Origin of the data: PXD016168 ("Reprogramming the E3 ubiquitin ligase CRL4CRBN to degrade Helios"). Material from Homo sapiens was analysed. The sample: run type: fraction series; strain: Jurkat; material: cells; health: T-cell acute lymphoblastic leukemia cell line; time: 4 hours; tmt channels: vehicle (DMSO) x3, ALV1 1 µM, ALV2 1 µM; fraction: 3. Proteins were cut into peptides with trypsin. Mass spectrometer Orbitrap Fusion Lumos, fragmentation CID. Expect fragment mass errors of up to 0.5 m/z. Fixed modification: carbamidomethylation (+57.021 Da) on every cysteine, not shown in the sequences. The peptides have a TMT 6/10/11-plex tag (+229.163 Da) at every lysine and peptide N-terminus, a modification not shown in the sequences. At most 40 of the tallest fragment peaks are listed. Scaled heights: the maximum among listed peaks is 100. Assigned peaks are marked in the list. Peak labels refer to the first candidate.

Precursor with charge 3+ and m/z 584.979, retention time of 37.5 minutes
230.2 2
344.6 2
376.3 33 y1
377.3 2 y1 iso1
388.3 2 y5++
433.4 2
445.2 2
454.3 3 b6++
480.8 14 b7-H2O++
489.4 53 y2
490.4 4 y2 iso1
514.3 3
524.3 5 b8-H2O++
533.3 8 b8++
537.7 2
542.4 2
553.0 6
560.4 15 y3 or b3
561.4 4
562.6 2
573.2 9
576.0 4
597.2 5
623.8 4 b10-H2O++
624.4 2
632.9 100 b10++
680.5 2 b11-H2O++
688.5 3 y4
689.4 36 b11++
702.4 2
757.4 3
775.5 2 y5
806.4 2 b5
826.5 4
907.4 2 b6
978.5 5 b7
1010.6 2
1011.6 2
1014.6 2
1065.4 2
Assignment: ENSMDTASQAIK
Certainty: firm, 99%
Elemental formula: C67[13C]8H127N17[15N]2O26S | Calculated monoisotopic mass: 1751.9129 Da | Share of listed intensity explained: 83% | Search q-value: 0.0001 | Residues the ladder does not order: E1-D5, Q9-A10